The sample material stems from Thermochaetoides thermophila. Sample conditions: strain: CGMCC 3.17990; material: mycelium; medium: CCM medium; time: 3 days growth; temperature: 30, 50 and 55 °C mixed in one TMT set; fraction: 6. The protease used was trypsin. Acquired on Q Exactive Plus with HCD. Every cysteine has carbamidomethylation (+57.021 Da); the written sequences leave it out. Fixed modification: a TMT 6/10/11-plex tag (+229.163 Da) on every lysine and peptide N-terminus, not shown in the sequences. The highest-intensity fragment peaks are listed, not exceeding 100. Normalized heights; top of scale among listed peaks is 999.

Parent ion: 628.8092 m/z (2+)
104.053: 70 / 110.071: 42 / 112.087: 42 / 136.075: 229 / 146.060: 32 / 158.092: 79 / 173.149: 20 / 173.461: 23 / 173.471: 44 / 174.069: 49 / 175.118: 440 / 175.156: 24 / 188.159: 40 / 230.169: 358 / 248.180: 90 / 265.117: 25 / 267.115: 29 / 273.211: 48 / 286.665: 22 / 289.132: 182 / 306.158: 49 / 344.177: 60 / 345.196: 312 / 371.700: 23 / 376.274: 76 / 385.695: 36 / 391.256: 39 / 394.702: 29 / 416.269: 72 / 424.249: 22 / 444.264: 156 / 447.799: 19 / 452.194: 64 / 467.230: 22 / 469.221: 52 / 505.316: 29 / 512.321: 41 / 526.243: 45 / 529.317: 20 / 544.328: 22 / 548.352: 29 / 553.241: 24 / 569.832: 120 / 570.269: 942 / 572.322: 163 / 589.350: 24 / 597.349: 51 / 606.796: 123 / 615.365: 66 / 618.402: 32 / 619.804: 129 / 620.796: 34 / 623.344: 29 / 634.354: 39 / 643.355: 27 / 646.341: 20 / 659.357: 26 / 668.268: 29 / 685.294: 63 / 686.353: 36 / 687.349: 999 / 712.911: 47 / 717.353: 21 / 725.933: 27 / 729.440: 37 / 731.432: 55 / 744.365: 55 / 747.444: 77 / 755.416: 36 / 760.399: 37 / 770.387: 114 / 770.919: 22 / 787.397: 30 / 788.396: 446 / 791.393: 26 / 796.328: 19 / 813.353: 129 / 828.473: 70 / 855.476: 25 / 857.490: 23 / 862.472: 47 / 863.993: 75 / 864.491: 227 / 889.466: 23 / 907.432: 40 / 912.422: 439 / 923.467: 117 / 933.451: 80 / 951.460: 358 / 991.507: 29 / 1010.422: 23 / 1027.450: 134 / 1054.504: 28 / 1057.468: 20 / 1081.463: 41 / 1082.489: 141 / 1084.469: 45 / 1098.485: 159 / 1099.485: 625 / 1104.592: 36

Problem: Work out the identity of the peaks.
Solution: 104.05 imm(M); 112.09 imm(R-NH3); 136.08 imm(Y); 158.09 y1-NH3; 175.12 y1; 230.17 whole tag; 265.12 internal-TY; 289.13 y2-NH3; 306.16 y2; 345.20 b1; 416.27 a2; 444.26 b2; 452.19 y3-NH3; 469.22 y3; 544.33 a3; 553.24 y4-NH3; 570.27 y4; 572.32 b3; 619.80 precursor-H2O++; 659.36 a4; 668.27 y5-NH3; 685.29 y5; 687.35 b4; 760.40 a5; 770.39 b5-H2O; 788.40 b5; 796.33 y6-NH3; 813.35 y6; 912.42 y7; 923.47 a6; 933.45 b6-H2O; 951.46 b6; 1054.50 a7; 1082.49 b7

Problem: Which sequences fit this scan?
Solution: DVQDTYMR (prob. 0.99)

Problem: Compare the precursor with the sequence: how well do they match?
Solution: Error in ppm: -2.5 (calculated m/z 628.8108).

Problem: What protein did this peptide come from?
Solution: Hsp90 chaperone protein kinase-targeting subunit (CTHT_0026190, G0S6B8, Chaetomium thermophilum), residues 344 to 351.

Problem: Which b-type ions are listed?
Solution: b1, b2, b3, b4, b5, b6 and b7.